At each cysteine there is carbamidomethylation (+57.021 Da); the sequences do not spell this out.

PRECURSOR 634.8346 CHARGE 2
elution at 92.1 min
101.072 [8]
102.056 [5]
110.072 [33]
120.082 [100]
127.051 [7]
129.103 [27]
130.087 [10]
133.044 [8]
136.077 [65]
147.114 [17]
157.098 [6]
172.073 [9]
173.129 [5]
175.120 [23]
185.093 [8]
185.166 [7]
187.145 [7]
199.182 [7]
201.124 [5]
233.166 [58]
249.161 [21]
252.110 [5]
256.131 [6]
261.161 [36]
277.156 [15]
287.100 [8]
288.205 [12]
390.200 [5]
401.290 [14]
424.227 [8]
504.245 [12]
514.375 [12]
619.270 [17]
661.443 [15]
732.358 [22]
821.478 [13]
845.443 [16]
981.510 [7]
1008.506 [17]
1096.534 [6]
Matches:
- FLYLIDNNEK: 0.99
Mods: none; Calculated mass: 1267.6449 Da; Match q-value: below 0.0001; Species: Candida albicans; Residues the ladder does not order: F1-L2, N8-E9
Fragment annotation: 102.056 [immonium E] | 120.082 [immonium F] | 129.103 [y1-H2O] | 130.087 [y1-NH3] | 136.077 [immonium Y] | 147.114 [y1] | 233.166 [a2] | 249.161 [int LY-CO] | 261.161 [b2] | 277.156 [int LY] | 390.200 [y3] | 424.227 [b3] | 504.245 [y4] | 619.270 [y5] | 732.358 [y6] | 845.443 [y7] | 1008.506 [y8]
Another precursor seems to contribute: GNDCCFIILR [z=2] - 172.073 [b2] | 175.120 [y1] | 287.100 [b3] | 288.205 [y2] | 401.290 [y3] | 514.375 [y4] | 661.443 [y5] | 821.478 [y6] | 981.510 [y7] | 1096.534 [y8]

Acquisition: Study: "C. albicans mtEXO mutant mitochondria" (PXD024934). The sample originates from Candida albicans. Conditions of this sample: material: isolated mitochondria; extract: FASP trypsin digest. Proteins were cut into peptides with trypsin. Acquired on LTQ Orbitrap Elite with HCD.